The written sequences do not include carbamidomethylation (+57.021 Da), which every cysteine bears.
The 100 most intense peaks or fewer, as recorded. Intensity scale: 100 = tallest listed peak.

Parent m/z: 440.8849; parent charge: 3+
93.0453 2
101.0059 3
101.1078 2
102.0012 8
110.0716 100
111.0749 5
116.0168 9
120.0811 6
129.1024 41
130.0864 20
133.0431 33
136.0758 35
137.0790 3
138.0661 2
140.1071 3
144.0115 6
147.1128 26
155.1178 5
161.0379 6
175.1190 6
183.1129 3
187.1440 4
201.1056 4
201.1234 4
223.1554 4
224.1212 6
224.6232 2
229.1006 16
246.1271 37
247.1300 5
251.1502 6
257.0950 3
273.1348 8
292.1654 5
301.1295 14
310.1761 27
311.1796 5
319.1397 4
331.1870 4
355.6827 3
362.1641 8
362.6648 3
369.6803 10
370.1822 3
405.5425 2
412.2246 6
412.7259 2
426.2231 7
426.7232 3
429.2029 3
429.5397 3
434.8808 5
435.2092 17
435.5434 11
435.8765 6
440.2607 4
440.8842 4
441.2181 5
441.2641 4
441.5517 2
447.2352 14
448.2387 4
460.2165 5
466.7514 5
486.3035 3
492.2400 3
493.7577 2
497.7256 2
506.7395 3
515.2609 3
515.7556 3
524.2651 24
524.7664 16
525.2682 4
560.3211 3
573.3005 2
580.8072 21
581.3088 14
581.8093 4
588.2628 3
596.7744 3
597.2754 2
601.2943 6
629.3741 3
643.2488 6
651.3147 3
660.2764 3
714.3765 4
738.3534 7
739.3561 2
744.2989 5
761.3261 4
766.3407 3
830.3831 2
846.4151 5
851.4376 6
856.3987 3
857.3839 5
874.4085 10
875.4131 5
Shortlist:
1) CLDRDTLHYK, firm, 99%
Calculated monoisotopic mass: 1319.6292 Da; Explained intensity: 74%; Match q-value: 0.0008; Peptide ends: one end was not made by the enzyme
Ion assignments: 110.0716 [imm H], 129.1024 [y1-H2O], 246.1271 [a2], 136.0758 [imm Y], 133.0431 [a1], 310.1761 [y2], 147.1128 [y1], 524.2651 [y8++], 580.8072 [y9++], 130.0864 [y1-NH3], 435.2092 [precursor-NH3+++], 524.7664 [y8++ iso1], 447.2352 [y3], 581.3088 [y9++ iso1], 301.1295 [HY internal], 435.5434 [precursor-NH3+++ iso1], 874.4085 [b7], 273.1348 [HY-CO internal], 435.8765 [precursor-NH3+++ iso2], 251.1502 [LH internal], 224.1212 [y3++], 643.2488 [b5-NH3], 292.1654 [y2-H2O], 247.1300 [a2 iso1], 466.7514 [y7++], 875.4131 [b7 iso1], 311.1796 [y2 iso1], 441.2181 [precursor+++ iso1], 846.4151 [a7], 857.3839 [b7-NH3], 111.0749 [imm H iso1], 744.2989 [b6-NH3], 434.8808 [precursor-H2O+++], 581.8093 [y9++ iso2], 440.8842 [precursor+++], 223.1554 [LH-CO internal], 448.2387 [y3 iso1], 761.3261 [b6], 331.1870 [y5++], 525.2682 [y8++ iso2], 560.3211 [y4], 515.2609 [y8-H2O++], 660.2764 [b5], 137.0790 [imm Y iso1], 856.3987 [b7-H2O], 515.7556 [y8-NH3++], 441.5517 [precursor+++ iso2], 101.1078 [imm K], 224.6232 [y3++ iso1], 497.7256 [b8-NH3++]

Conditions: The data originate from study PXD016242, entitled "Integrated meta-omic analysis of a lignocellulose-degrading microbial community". Sample details: organism: SEM1b microbial consortium (Ruminiclostridium thermocellum, Coprothermobacter proteolyticus, Methanothermobacter thermautotrophicus and others); material: cells from culture; medium: spruce cellulose medium; time: 38 h. Proteolytic enzyme: trypsin. The measurements used Q Exactive as the mass spectrometer and HCD for fragmentation.